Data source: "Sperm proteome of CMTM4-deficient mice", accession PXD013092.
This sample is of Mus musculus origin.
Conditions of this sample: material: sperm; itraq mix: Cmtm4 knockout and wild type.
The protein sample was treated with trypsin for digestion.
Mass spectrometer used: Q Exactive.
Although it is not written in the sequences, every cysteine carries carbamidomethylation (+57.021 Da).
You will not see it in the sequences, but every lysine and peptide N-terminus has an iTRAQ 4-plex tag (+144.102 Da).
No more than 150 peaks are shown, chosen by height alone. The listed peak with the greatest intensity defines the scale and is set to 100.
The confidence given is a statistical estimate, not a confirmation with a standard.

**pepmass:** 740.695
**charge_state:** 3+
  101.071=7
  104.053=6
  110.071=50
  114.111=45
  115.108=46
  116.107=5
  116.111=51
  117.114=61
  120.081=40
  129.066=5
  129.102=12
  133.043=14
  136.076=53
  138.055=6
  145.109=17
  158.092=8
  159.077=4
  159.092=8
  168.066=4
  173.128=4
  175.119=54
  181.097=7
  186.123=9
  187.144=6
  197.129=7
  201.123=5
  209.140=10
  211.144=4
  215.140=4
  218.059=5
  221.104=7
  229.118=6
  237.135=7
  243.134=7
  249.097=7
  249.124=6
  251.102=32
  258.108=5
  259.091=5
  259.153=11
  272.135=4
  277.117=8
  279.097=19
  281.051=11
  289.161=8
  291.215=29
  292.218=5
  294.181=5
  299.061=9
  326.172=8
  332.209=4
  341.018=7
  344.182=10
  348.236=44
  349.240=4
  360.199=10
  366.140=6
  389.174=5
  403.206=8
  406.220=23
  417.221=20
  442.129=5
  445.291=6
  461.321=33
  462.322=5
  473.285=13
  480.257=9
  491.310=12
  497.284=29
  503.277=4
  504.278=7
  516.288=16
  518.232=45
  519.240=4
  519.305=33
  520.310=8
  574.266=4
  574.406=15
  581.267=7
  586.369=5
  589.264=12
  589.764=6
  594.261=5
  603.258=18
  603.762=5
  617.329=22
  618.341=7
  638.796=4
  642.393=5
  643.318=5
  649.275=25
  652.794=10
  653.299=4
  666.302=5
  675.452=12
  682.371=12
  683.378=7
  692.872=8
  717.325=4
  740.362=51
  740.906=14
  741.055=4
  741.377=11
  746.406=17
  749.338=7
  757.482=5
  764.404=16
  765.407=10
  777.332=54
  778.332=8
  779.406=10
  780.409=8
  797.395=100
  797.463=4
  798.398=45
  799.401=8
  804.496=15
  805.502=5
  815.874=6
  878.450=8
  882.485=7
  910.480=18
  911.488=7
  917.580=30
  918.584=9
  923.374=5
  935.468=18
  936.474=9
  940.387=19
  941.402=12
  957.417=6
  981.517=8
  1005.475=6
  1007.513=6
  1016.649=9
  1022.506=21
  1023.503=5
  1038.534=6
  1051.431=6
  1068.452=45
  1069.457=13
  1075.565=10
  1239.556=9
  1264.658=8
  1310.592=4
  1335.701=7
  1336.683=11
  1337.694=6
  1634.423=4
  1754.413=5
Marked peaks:
immonium Q	101.071
reporter ion	114.111
reporter ion	115.108
reporter ion	116.107
reporter ion	116.111
reporter ion	117.114
immonium F	120.081
immonium C(cam)	133.043
immonium Y	136.076
tag ion	145.109
y1-NH3	158.092
y1	175.119
b1	259.153
y2-NH3	272.135
y2	289.161
b2	406.220
y3	417.221
a3	491.310
y4	516.288
b3	519.305
b3 isotope	520.310
y5	617.329
b4	682.371
b4 isotope	683.378
y6	764.404
y6 isotope	765.407
b5	797.395
b5 isotope	798.398
b5 2nd isotope	799.401
y7	878.450
a6	882.485
b6	910.480
b6 isotope	911.488
y8	935.468
y8 isotope	936.474
b7	981.517
y9-NH3	1005.475
y9	1022.506
y9 isotope	1023.503
b8	1038.534
y11	1239.556
y12	1310.592
Top hit: NFLYDIAGCSGNFTVQNR 99%
Elemental formula: C94[13C]3H146N27[15N]O30S
Theoretical neutral mass: 2219.0551 Da
Backbone bonds with an ion: 17 of 17
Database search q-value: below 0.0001